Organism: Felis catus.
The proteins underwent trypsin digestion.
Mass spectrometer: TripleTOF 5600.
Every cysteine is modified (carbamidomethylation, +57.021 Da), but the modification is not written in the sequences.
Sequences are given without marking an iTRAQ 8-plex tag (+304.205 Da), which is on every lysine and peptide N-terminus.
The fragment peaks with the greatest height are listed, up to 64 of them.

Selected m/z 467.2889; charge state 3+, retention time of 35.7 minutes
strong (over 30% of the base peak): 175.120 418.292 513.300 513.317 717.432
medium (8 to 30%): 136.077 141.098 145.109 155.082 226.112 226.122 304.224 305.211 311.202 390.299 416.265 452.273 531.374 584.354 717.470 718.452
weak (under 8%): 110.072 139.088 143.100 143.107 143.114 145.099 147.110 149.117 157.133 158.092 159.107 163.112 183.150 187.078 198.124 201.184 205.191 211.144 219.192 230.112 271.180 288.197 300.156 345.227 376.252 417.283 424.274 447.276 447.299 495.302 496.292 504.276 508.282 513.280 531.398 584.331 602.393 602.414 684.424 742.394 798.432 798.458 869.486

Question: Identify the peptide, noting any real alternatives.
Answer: LIADVAPGAIR 0.99

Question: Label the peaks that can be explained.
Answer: 155.082: int(PG) | 158.092: y1-NH3 | 175.120: y1 | 271.180: y2-NH3 | 300.156: int(IAD) | 305.211: tag ion | 390.299: a1 | 416.265: y4 | 418.292: b1 | 496.292: y5-NH3 | 513.317: y5 | 531.374: b2 | 584.354: y6 | 602.414: b3 | 717.432: b4 | 798.458: y8 | 869.486: y9

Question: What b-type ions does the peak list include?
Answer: b1, b2, b3 and b4.

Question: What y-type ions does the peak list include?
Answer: y1, y4, y5, y6, y8 and y9.

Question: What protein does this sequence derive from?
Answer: Flap endonuclease 1 (FEN1, A0ABI7ZNE8), residues 9 to 19.

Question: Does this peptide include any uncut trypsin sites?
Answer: None present.